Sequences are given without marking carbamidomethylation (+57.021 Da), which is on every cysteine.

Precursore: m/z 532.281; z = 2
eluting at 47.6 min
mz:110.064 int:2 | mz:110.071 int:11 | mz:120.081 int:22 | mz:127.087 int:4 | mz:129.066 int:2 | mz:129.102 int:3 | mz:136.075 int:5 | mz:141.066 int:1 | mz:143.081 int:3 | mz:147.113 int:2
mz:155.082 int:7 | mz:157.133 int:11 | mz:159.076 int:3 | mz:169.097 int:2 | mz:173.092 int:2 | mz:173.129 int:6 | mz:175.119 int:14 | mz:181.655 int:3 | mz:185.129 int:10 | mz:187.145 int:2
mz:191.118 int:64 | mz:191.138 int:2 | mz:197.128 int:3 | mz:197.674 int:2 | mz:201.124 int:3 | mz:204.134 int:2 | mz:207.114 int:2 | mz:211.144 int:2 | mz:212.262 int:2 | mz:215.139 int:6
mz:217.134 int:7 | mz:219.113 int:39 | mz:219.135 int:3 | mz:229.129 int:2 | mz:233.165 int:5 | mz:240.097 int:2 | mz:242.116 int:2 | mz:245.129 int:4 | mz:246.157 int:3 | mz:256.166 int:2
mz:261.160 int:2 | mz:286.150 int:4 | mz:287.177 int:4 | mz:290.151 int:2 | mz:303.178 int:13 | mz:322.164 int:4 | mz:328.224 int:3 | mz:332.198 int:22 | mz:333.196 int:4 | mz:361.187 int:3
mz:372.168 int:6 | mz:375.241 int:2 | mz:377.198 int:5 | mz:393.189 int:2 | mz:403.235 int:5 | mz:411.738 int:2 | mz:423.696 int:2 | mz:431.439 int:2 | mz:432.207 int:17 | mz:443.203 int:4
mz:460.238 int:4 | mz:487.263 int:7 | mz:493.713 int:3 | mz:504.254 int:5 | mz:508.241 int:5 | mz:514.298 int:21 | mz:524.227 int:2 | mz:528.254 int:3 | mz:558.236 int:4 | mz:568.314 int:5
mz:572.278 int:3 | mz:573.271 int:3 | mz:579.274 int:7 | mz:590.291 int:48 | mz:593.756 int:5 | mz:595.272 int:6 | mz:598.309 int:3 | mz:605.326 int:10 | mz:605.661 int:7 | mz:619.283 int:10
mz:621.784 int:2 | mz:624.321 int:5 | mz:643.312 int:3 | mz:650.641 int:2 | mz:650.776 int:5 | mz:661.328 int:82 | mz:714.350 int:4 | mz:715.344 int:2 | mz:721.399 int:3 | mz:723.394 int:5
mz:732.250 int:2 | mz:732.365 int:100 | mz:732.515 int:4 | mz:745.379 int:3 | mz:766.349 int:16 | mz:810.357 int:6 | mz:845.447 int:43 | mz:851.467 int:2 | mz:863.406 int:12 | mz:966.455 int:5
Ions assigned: 120.081 = imm F | 129.066 = int(AG) | 141.066 = int(GT-H2O) | 143.081 = int(AA) | 157.133 = int(LA-CO) | 159.076 = int(GT) | 175.119 = y1 | 185.129 = int(LA) | 191.118 = a2 | 219.113 = b2 | 233.165 = int(FL-CO) | 256.166 = int(LAA) | 261.160 = int(FL) | 286.150 = y2-NH3 | 303.178 = y2 | 322.164 = y6-H2O^2 | 332.198 = b3 | 375.241 = a4 | 403.235 = b4 | 572.278 = y5-H2O | 590.291 = y5 | 643.312 = y6-H2O | 661.328 = y6 | 714.350 = y7-H2O | 715.344 = y7-NH3 | 732.365 = y7 | 845.447 = y8
ID: AFLAAGTEQR, probability 99%
Elemental formula: C46H74N14O15
Calculated mass: 1062.5458 Da
Intensity explained: 61%
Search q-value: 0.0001
Measured neutral mass: 1062.547 Da
Order not shown by the fragments: A1-F2, G6-E8

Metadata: The sample under study is from Mycobacterium tuberculosis H37Rv. The proteins underwent trypsin digestion. Instrument: Orbitrap Eclipse.